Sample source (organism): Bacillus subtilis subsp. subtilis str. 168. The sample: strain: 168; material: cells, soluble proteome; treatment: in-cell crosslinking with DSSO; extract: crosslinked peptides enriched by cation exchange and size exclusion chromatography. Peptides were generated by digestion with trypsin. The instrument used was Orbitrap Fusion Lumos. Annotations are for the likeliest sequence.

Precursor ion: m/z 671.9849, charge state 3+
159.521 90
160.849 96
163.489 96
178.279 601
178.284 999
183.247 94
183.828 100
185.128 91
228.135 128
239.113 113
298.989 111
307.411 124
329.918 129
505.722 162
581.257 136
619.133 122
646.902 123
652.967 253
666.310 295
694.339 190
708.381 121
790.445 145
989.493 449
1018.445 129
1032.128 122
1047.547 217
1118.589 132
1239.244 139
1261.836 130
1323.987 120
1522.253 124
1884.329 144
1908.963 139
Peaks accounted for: y5 581.257; y6 694.339; y9-NH3 989.493; parent-NH3+++ 666.310
Possible peptides:
1. KTAENDGYEAIQLGFDDK (60%)